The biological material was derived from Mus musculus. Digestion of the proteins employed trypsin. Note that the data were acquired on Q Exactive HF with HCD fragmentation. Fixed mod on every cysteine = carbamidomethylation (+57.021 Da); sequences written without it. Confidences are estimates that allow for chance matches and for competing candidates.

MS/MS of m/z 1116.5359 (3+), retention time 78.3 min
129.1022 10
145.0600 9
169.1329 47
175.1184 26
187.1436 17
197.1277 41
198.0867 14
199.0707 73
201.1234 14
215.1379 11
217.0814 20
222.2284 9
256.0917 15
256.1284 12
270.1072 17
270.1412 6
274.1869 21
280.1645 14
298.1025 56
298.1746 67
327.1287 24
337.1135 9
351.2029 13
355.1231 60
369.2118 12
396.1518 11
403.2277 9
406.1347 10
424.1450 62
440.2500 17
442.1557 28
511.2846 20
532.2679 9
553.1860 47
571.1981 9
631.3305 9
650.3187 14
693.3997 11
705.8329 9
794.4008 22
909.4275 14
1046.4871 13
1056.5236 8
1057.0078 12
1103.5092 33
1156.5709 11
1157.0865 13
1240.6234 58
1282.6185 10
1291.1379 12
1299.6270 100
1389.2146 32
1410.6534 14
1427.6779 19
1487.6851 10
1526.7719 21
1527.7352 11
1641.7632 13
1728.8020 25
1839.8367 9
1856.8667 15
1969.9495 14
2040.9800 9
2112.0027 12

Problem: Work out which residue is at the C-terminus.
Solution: Arginine (R)

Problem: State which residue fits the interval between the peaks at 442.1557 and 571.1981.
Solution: The gap amounts to 129.0424; the matching residue is glutamate (E) at residue mass 129.0426.

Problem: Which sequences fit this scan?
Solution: [-17.0265]-QDAGSEPVTPASLAALQSDVQPVGHDYVEEVR
Probability: 0.99
Close rivals: none in contention

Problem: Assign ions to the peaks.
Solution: 145.0600 (GS internal); 169.1329 (PV-CO internal); 175.1184 (y1); 197.1277 (PV internal); 199.0707 (a2); 201.1234 (VT internal); 217.0814 (SE internal); 256.1284 (PAS internal); 270.1072 (a3); 270.1412 (TPA internal); 274.1869 (y2); 280.1645 (PVT-H2O internal); 298.1025 (b3); 298.1746 (PVT internal); 327.1287 (a4); 337.1135 (b4-H2O); 355.1231 (b4); 369.2118 (VTPA internal); 403.2277 (y3); 424.1450 (b5-H2O); 440.2500 (PASLA internal); 442.1557 (b5); 511.2846 (PASLAA internal); 532.2679 (y4); 553.1860 (b6-H2O); 571.1981 (b6); 631.3305 (y5); 650.3187 (y11++); 705.8329 (y12-NH3++); 794.4008 (y6); 909.4275 (y7); 1046.4871 (y8); 1056.5236 (y19++); 1103.5092 (y9); 1156.5709 (y21++); 1240.6234 (y23++); 1282.6185 (y11-NH3); 1291.1379 (y24++); 1299.6270 (y11); 1389.2146 (y26++); 1410.6534 (y12-NH3); 1427.6779 (y12); 1526.7719 (y13); 1641.7632 (y14); 1728.8020 (y15); 1839.8367 (y16-NH3); 1856.8667 (y16); 1969.9495 (y17); 2040.9800 (y18); 2112.0027 (y19)

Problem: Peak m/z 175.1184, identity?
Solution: The ion y1 accounts for m/z 175.1184: the last residue (R), charge 1+.